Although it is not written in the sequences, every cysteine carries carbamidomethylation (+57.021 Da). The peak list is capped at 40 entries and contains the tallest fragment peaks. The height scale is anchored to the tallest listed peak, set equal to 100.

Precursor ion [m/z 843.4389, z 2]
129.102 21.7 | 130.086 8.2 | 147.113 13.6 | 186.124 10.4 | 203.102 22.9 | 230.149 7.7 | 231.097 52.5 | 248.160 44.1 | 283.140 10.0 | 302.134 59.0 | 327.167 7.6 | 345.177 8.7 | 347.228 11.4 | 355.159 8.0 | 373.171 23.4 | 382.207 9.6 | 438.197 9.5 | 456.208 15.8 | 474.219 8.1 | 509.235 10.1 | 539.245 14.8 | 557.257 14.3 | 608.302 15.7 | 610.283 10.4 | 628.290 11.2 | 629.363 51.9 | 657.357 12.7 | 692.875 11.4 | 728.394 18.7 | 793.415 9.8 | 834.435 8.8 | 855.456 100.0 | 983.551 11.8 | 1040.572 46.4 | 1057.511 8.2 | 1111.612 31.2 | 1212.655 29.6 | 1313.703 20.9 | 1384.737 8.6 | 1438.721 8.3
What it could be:
#1 TEAATTAGKPEPNAVTK: 0.99
Modifications: none | Theoretical neutral mass: 1684.8632 Da | Share of listed intensity explained: 95% | Source protein: Microtubule-associated protein 4 (Map4, P27546) | Taxon: Mus musculus | Precursor neutral mass: 1684.863 Da
Identified fragments:
129.102 21.7 (y1-H2O) | 130.086 8.2 (y1-NH3) | 147.113 13.6 (y1) | 186.124 10.4 (int(GK)) | 203.102 22.9 (a2) | 230.149 7.7 (y2-H2O) | 231.097 52.5 (b2) | 248.160 44.1 (y2) | 283.140 10.0 (int(PNA)) | 302.134 59.0 (b3) | 327.167 7.6 (unknown) | 345.177 8.7 (a4) | 347.228 11.4 (y3) | 355.159 8.0 (b4-H2O) | 373.171 23.4 (b4) | 382.207 9.6 (int(PNAV)) | 438.197 9.5 (int(PEPN)) | 456.208 15.8 (b5-H2O) | 474.219 8.1 (b5) | 509.235 10.1 (int(PEPNA)) | 539.245 14.8 (unknown) | 557.257 14.3 (b6-H2O) | 608.302 15.7 (int(PEPNAV)) | 610.283 10.4 (unknown) | 628.290 11.2 (b7-H2O) | 629.363 51.9 (y6) | 657.357 12.7 (y13^2+) | 692.875 11.4 (y14^2+) | 728.394 18.7 (y15^2+) | 793.415 9.8 (unknown) | 834.435 8.8 (parent-H2O^2+) | 855.456 100.0 (y8) | 983.551 11.8 (y9) | 1040.572 46.4 (y10) | 1057.511 8.2 (b11) | 1111.612 31.2 (y11) | 1212.655 29.6 (y12) | 1313.703 20.9 (y13) | 1384.737 8.6 (y14) | 1438.721 8.3 (b15)

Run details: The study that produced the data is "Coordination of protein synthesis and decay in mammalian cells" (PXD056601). Organism of origin: Mus musculus. The peptides result from digestion with trypsin. Fragment spectra were generated by HCD and measured on Orbitrap Exploris 480.